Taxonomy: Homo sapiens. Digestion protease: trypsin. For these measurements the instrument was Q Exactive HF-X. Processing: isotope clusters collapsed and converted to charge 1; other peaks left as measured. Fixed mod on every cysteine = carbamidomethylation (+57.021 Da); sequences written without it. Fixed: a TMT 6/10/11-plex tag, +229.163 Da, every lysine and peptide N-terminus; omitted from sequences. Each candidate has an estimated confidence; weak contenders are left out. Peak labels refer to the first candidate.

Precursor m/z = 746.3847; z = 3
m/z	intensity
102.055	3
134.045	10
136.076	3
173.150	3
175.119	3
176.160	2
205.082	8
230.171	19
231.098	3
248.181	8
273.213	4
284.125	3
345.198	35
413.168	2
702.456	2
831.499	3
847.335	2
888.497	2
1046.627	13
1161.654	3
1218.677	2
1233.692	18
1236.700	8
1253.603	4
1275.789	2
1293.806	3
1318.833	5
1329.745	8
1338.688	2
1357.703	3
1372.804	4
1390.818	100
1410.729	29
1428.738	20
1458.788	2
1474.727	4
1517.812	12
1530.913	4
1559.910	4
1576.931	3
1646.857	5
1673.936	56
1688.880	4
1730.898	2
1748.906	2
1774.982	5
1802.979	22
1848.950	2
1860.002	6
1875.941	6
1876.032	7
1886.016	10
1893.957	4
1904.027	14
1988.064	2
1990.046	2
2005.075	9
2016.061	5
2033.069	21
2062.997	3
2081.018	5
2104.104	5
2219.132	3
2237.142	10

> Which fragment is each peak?
134.05 y(1) +D, 205.08 y(2) +A, 847.34 y(8), 345.20 b(1) +N[+0.9840], 702.46 b(2) +K, 831.50 b(3) +E, 1275.79 b(5) +SK, 1390.82 b(6) +D, 1673.94 b(9) +PAD, 1802.98 b(10) +E, 1904.03 b(11) +T, 2033.07 b(12) +E, 2104.10 b(13) +A, 1875.94 y(13)-NH3, 1372.80 b(6)-H2O, 1886.02 b(11)-H2O, 1774.98 a(10), 1876.03 a(11), 2005.08 a(12), 2237.14 parent, 231.10 int(ET), 284.13 int(DPA), 413.17 int(PADE), 102.06 immonium E, 230.17 tag ion

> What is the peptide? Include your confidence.
N[+0.9840]KESKDPADETEAD - 99%

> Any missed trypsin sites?
2 altogether: after K2 and K5.